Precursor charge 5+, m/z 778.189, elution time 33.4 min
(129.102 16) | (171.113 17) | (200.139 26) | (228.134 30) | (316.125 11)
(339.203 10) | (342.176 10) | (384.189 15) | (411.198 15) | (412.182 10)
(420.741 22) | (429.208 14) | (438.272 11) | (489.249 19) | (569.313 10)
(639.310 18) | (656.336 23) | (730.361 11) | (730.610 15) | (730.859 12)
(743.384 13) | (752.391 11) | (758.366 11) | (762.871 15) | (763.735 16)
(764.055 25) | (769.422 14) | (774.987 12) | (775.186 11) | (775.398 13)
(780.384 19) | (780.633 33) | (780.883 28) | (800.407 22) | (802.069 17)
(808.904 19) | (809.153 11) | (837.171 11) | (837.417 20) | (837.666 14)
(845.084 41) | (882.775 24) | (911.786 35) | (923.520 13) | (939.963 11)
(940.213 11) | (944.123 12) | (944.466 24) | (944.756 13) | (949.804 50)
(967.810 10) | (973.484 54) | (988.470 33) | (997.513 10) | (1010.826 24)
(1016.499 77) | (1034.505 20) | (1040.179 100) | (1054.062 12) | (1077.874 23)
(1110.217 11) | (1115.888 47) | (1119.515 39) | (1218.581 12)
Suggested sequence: IGGNSINLAEANSLEDFKSRENVYFYDRAPNLNR
Match probability: 90%
Competing matches: -
Modified residues: none
Molecular formula: C169H260N50O56
Matched intensity: 52%
Backbone bonds with an ion: 15 of 33
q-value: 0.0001
Observed mass: 3885.909 Da
Peak labels:
(129.102 16) <unassigned> | (171.113 17) <b2> | (200.139 26) <a3> | (228.134 30) <b3> | (316.125 11) <GGNS internal>
(339.203 10) <unassigned> | (342.176 10) <b4> | (384.189 15) <unassigned> | (411.198 15) <b5-H2O> | (412.182 10) <b5-NH3>
(420.741 22) <y7²⁺> | (429.208 14) <b5> | (438.272 11) <unassigned> | (489.249 19) <unassigned> | (569.313 10) <unassigned>
(639.310 18) <b7-NH3> | (656.336 23) <b7> | (730.361 11) <unassigned> | (730.610 15) <unassigned> | (730.859 12) <unassigned>
(743.384 13) <unassigned> | (752.391 11) <b8-NH3> | (758.366 11) <unassigned> | (762.871 15) <unassigned> | (763.735 16) <y18³⁺>
(764.055 25) <unassigned> | (769.422 14) <b8> | (774.987 12) <unassigned> | (775.186 11) <unassigned> | (775.398 13) <unassigned>
(780.384 19) <unassigned> | (780.633 33) <unassigned> | (780.883 28) <unassigned> | (800.407 22) <unassigned> | (802.069 17) <y19³⁺>
(808.904 19) <unassigned> | (809.153 11) <unassigned> | (837.171 11) <unassigned> | (837.417 20) <unassigned> | (837.666 14) <unassigned>
(845.084 41) <y20³⁺> | (882.775 24) <y21³⁺> | (911.786 35) <y22³⁺> | (923.520 13) <unassigned> | (939.963 11) <unassigned>
(940.213 11) <unassigned> | (944.123 12) <unassigned> | (944.466 24) <unassigned> | (944.756 13) <unassigned> | (949.804 50) <y23³⁺>
(967.810 10) <unassigned> | (973.484 54) <y24³⁺> | (988.470 33) <unassigned> | (997.513 10) <unassigned> | (1010.826 24) <unassigned>
(1016.499 77) <b27³⁺> | (1034.505 20) <unassigned> | (1040.179 100) <y26³⁺> | (1054.062 12) <unassigned> | (1077.874 23) <y27³⁺>
(1110.217 11) <unassigned> | (1115.888 47) <y28³⁺> | (1119.515 39) <unassigned> | (1218.581 12) <unassigned>
Further peaks fit a co-eluting peptide: GPIAVMGMGPMGPVSR (2+), giving 339.203 (b4), 438.272 (b5), 569.313 (b6), 743.384 (y7), 800.407 (y8), 988.470 (y10), 1119.515 (y11), 1218.581 (y12)

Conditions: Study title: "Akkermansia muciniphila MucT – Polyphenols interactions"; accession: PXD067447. Source species: Akkermansia muciniphila ATCC BAA-835. The sample: strain: MucT (ATCC BAA-835); material: cells; medium: basal medium; treatment: vehicle control; time: 12 h. Protein cleavage by trypsin. Peptides were fragmented with HCD and the spectra were recorded on Orbitrap Exploris 480.